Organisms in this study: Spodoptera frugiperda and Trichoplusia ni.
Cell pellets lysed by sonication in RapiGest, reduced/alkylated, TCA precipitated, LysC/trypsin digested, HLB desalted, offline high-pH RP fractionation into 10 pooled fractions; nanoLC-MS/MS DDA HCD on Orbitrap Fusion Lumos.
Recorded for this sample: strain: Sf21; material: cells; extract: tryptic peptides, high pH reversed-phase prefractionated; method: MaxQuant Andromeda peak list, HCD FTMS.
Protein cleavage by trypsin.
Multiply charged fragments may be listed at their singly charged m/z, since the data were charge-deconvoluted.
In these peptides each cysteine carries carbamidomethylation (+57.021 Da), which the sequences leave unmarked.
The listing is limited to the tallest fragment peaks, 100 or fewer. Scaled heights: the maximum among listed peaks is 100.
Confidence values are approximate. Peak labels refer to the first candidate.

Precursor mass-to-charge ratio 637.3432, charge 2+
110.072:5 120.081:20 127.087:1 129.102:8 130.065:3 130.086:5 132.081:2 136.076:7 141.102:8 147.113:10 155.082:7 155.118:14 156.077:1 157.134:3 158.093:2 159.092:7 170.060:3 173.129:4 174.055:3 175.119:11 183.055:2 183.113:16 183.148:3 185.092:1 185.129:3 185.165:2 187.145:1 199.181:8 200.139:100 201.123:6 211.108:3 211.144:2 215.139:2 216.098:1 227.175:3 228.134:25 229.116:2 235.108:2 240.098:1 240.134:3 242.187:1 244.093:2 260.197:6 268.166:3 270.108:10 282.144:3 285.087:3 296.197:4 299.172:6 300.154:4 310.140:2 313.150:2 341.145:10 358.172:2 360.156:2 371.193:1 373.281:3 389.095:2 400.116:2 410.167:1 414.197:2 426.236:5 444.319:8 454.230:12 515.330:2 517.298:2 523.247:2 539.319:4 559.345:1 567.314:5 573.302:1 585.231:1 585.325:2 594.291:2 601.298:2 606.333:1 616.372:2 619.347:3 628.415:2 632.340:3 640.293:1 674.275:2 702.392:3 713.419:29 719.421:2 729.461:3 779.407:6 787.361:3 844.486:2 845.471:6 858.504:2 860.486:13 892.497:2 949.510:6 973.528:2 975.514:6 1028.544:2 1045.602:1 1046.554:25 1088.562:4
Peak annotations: 147.113 [y1 +K] | 260.197 [y2 +L] | 373.281 [y3 +L] | 444.319 [y4 +A] | 559.345 [y5 +D] | 616.372 [y6 +G] | 713.419 [y7 +P] | 860.486 [y8 +F] | 975.514 [y9 +D] | 1046.554 [y10 +A] | 228.134 [b2 +NI] | 299.172 [b3 +A] | 414.197 [b4 +D] | 129.102 [y1-H2O] | 130.086 [y1-NH3] | 242.187 [y2-H2O] | 1028.544 [y10-H2O] | 211.108 [b2-NH3] | 282.144 [b3-NH3] | 200.139 [a2] | 127.087 [internal PG-CO] | 155.082 [internal PG] | 157.134 [internal IA-CO] | 185.129 [internal IA] | 199.181 [internal LL-CO] | 227.175 [internal LL] | 244.093 [internal GDA] | 270.108 [internal PGD] | 300.154 [internal IAD] | 341.145 [internal PGDA] | 360.156 [internal DFP] | 454.230 [internal PGDAL] | 567.314 [internal PGDALL] | 120.081 [imm F]
ID: NIADFPGDALLK
Match probability: 99%
Mods: none
Formula: C58H92N14O18
Monoisotopic mass: 1272.6714 Da
Error: +0.3 ppm
Explained intensity: 62%
Bonds covered: 10 of 11
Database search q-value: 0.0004
Measured neutral mass: 1272.672 Da